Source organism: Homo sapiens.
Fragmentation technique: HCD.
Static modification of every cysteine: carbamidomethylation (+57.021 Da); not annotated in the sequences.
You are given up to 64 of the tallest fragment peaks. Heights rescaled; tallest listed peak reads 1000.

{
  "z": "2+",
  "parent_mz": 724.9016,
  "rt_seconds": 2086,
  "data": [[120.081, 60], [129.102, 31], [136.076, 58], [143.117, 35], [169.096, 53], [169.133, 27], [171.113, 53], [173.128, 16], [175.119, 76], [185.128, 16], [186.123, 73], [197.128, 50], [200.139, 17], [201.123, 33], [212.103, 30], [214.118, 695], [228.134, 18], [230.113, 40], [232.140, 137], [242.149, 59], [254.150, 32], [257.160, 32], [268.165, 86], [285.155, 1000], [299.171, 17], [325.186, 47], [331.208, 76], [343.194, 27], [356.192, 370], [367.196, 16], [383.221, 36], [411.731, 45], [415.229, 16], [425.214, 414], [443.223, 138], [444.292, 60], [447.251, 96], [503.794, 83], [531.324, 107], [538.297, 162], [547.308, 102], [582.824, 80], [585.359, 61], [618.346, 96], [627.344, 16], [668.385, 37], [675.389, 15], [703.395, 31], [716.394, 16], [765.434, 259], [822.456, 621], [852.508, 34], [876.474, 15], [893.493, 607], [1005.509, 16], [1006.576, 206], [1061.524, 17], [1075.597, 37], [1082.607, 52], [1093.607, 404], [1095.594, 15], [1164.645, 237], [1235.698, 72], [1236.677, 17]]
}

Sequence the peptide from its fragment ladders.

A precursor at m/z 724.9016 with charge 2+ means a neutral mass of 1447.789 Da.

For the y series, read from the C-terminus and start from water plus a proton (19.018):
y1 175.119: +156.101 = R
y2 232.140: +57.021 = G
y3 331.208: +99.068 = V
y4 444.292: +113.084 = L/I
y5 531.324: +87.032 = S
y6 668.385: +137.061 = H
y7 765.434: +97.049 = P
y8 822.456: +57.022 = G
y9 893.493: +71.037 = A
y10 1006.576: +113.083 = L/I
y11 1093.607: +87.031 = S
y12 1164.645: +71.038 = A
Beyond the last y ion, up to the whole peptide (MH+): 284.15 = a gap (could be Q + R, in either order)

b ladder from the N-terminus, baseline proton = 1.007:
b2 214.118: +213.111 = a gap (could be G + R, or N + V, in either order)
b3 285.155: +71.037 = A
b4 356.192: +71.037 = A
b5 443.223: +87.031 = S
b7 627.344: +184.121 = a gap (could be A + L/I, in either order)
b? 1005.509: +378.165 = an unresolved gap

Result: [gap 213.111]AASLAGPHSLVGR, incomplete where a mass is shown. Each L may be isoleucine.

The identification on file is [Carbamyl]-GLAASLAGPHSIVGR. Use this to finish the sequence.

213.111 Da is [Carbamyl]-GL, whose residues add up to 213.111.
Its calculated mass is 1447.790 Da, and the precursor gives 1447.789.

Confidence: 99%
Peak assignments:
m/z 285.155: b3
m/z 214.118: b2
m/z 822.456: y8
m/z 893.493: y9
m/z 425.214: b5-H2O
m/z 1093.607: y11
m/z 356.192: b4
m/z 765.434: y7
m/z 1164.645: y12
m/z 1006.576: y10
m/z 538.297: b6-H2O
m/z 443.223: b5
m/z 232.140: y2
m/z 531.324: y5
m/z 547.308: y11^2
m/z 447.251: y9^2
m/z 618.346: y13^2
m/z 503.794: y10^2
m/z 582.824: y12^2
m/z 331.208: y3
m/z 175.119: y1
m/z 186.123: a2
m/z 444.292: y4
m/z 242.149: int LAG
m/z 411.731: y8^2
m/z 230.113: int AAS
m/z 1075.597: y11-H2O
m/z 668.385: y6
m/z 383.221: y7^2
m/z 201.123: int SL
m/z 257.160: a3
m/z 212.103: int AAS-H2O
m/z 343.194: int LAAS
m/z 173.128: int SL-CO
m/z 185.128: int LA
m/z 1005.509: b11
m/z 415.229: a5
m/z 716.394: precursor-NH3^2
m/z 627.344: b7
m/z 876.474: y9-NH3